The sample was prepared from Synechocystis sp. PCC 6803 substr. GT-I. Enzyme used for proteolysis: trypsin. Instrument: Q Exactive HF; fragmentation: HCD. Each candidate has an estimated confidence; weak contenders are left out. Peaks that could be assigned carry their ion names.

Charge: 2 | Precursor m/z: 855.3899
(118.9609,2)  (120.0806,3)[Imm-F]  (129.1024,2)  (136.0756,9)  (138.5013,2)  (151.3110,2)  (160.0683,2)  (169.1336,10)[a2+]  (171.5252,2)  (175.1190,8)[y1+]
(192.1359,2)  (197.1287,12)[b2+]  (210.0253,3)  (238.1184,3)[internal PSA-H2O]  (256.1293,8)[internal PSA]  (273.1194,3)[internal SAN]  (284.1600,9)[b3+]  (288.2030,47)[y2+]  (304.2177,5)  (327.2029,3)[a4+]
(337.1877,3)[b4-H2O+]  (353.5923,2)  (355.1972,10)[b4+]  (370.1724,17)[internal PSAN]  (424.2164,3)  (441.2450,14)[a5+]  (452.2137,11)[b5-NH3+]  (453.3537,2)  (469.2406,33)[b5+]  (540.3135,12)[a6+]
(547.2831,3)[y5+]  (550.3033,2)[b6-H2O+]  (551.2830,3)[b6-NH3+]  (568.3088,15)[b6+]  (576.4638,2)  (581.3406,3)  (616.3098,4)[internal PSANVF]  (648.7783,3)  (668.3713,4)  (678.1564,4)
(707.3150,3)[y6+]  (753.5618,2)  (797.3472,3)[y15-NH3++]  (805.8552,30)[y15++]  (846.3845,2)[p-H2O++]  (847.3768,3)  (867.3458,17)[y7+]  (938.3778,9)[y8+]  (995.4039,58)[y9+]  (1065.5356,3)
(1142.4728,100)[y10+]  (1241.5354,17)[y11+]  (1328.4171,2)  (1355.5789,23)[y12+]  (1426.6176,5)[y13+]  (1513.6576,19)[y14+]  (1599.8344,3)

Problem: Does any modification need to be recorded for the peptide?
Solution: Yes; carbamidomethylation on C10 and carbamidomethylation on C11.

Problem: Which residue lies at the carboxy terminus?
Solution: Arginine [R].

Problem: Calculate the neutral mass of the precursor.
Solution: It comes to 1708.765 Da, via (m/z − 1.00728) × 2.

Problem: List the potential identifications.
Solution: {"VPSANVFGAC(+57.02)C(+57.02)GSDLR": "almost certain, 99%"}

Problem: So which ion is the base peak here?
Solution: Assignment for m/z 1142.4728: y10+, i.e. the last 10 residues (FGACCGSDLR), charge 1+.

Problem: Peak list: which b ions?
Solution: b2, b3, b4, b5 and b6.